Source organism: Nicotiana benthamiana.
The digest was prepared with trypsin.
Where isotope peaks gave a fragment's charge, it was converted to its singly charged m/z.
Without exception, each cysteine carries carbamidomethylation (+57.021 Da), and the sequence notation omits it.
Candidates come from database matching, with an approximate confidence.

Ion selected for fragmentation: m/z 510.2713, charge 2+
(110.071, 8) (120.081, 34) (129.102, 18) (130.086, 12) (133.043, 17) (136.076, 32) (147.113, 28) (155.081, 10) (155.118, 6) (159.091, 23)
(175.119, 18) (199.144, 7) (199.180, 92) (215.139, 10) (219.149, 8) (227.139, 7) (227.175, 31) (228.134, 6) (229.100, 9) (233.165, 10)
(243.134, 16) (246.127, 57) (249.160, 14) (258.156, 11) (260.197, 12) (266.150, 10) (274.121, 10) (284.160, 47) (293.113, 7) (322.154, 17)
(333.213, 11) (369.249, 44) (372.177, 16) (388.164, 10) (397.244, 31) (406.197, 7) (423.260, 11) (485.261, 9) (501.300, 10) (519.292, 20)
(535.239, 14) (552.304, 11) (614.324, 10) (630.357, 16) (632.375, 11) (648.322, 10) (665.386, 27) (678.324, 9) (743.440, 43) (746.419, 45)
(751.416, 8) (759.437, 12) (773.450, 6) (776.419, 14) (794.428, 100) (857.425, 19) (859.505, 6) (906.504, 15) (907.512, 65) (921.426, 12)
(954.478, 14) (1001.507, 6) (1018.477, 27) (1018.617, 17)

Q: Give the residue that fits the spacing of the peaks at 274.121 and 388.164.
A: Taking the difference yields 114.043, in agreement with asparagine (N), residue mass 114.043.

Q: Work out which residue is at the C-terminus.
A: Lysine (K).

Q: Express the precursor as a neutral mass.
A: (m/z − 1.00728) × 2 = 1018.528 Da.

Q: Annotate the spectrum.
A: y1-H2O at 129.102, y1-NH3 at 130.086, a1 at 133.043, y1 at 147.113, imm(W) at 159.091, a2 at 246.127, b2 at 274.121, y3 at 333.213, b3 at 388.164, y4 at 519.292, y5 at 632.375, y6 at 746.419, y7 at 859.505

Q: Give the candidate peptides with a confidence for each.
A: CLNIWSVK (secure)

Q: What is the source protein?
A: F-box-like/WD repeat-containing protein TBL1XR1 isoform X1 (LOC104241128, A0A1U7Y6C6, Nicotiana sylvestris), residues 521 to 528 (other genes whose proteins hold it: 4).